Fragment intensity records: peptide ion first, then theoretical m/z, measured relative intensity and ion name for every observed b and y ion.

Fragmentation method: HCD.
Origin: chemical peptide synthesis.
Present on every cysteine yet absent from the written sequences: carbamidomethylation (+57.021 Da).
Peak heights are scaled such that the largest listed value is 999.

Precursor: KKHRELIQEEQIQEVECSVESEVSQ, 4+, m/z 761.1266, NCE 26
(129.102 251) "b_2 2+"
(147.076 824) "y_1"
(234.108 506) "y_2"
(333.177 54) "y_3"
(473.928 62) "b_11 3+"
(511.623 100) "b_12 3+"
(554.309 363) "b_13 3+"
(597.323 846) "b_14 3+"
(630.346 400) "b_15 3+"
(646.359 99) "b_10 2+"
(673.360 334) "b_16 3+"
(678.294 53) "y_6"
(710.389 534) "b_11 2+"
(726.704 161) "b_17 3+"
(755.715 309) "b_18 3+"
(766.931 489) "b_12 2+"
(788.737 134) "b_19 3+"
(830.960 483) "b_13 2+"
(831.752 319) "b_20 3+"
(860.762 231) "b_21 3+"
(895.481 999) "b_14 2+"
(903.776 504) "b_22 3+"
(936.799 254) "b_23 3+"
(945.016 400) "b_15 2+"
(965.810 251) "b_24 3+"
(1009.537 277) "b_16 2+"
(1089.552 92) "b_17 2+"
(1247.124 115) "b_20 2+"
(1355.161 98) "b_22 2+"

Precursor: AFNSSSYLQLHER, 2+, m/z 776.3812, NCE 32
(175.119 263) "y_1"
(219.113 510) "b_2"
(304.162 248) "y_2"
(333.156 219) "b_3"
(398.227 18) "y_6 2+"
(420.188 70) "b_4"
(441.220 492) "y_3"
(479.759 53) "y_7 2+"
(523.275 60) "y_8 2+"
(554.305 471) "y_4"
(566.791 96) "y_9 2+"
(610.307 110) "y_10 2+"
(667.328 181) "y_11 2+"
(682.363 625) "y_5"
(740.863 62) "y_12 2+"
(795.447 717) "y_6"
(958.510 600) "y_7"
(1045.542 999) "y_8"
(1132.575 824) "y_9"
(1219.607 630) "y_10"
(1333.650 473) "y_11"

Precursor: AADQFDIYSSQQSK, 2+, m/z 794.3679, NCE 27
(143.081 175) "b_2"
(147.113 49) "y_1"
(234.145 166) "y_2"
(258.108 221) "b_3"
(362.203 136) "y_3"
(386.167 322) "b_4"
(470.740 3) "y_8 2+"
(490.262 98) "y_4"
(528.254 2) "y_9 2+"
(533.235 198) "b_5"
(577.294 248) "y_5"
(601.788 12) "y_10 2+"
(648.262 198) "b_6"
(664.326 680) "y_6"
(665.817 34) "y_11 2+"
(723.331 16) "y_12 2+"
(758.849 7) "y_13 2+"
(761.346 143) "b_7"
(827.389 999) "y_7"
(924.410 47) "b_8"
(940.473 282) "y_8"
(1011.442 13) "b_9"
(1055.500 613) "y_9"
(1098.474 6) "b_10"
(1202.569 412) "y_10"
(1226.532 5) "b_11"
(1330.627 30) "y_11"
(1354.591 7) "b_12"
(1441.623 3) "b_13"
(1445.654 38) "y_12"

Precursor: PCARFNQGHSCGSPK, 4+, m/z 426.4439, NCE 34
(147.113 375) "y_1"
(244.166 997) "y_2"
(258.091 191) "b_2"
(331.198 100) "y_3"
(356.831 101) "b_9 3+"
(385.842 91) "b_10 3+"
(386.674 150) "y_7 2+"
(388.219 181) "y_4"
(437.703 101) "b_7 2+"
(439.185 195) "b_11 3+"
(458.193 297) "b_12 3+"
(466.214 249) "b_8 2+"
(482.562 328) "y_13 3+"
(534.743 313) "b_9 2+"
(535.905 999) "y_14 3+"
(536.235 714) "y_10 2+"
(548.250 333) "y_5"
(578.259 128) "b_10 2+"
(635.282 605) "y_6"
(686.785 111) "b_12 2+"
(730.301 155) "b_13 2+"
(931.420 238) "b_8"

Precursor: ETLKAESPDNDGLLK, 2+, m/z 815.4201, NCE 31
(147.113 254) "y_1"
(231.098 227) "b_2"
(260.197 321) "y_2"
(344.182 89) "b_3"
(373.281 39) "y_3"
(430.302 468) "y_4"
(472.277 118) "b_4"
(543.314 305) "b_5"
(545.329 73) "y_5"
(629.283 58) "b_12 2+"
(643.833 534) "y_12 2+"
(659.372 251) "y_6"
(672.356 280) "b_6"
(685.825 13) "b_13 2+"
(700.375 237) "y_13 2+"
(742.367 51) "b_14 2+"
(750.899 73) "y_14 2+"
(759.388 140) "b_7"
(774.399 38) "y_7"
(871.452 621) "y_8"
(958.484 604) "y_9"
(971.468 64) "b_9"
(1087.527 556) "y_10"
(1158.564 999) "y_11"
(1200.538 64) "b_11"
(1257.559 64) "b_12"
(1286.659 174) "y_12"
(1370.643 54) "b_13"

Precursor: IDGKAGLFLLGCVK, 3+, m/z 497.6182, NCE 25
(147.113 161) "y_1"
(229.118 148) "b_2"
(246.181 45) "y_2"
(288.662 121) "y_5 2+"
(328.192 11) "b_7 2+"
(345.204 67) "y_6 2+"
(401.727 78) "b_8 2+"
(406.212 48) "y_3"
(414.235 24) "b_4"
(418.739 27) "y_7 2+"
(458.269 88) "b_9 2+"
(463.233 841) "y_4"
(475.281 207) "y_8 2+"
(542.293 64) "b_6"
(576.317 798) "y_5"
(603.357 41) "y_11 2+"
(631.868 417) "y_12 2+"
(655.377 142) "b_7"
(689.382 999) "y_13 2+"
(802.446 547) "b_8"
(836.470 76) "y_7"
(915.530 224) "b_9"
(949.554 13) "y_8"
(1006.575 47) "y_9"
(1077.613 59) "y_10"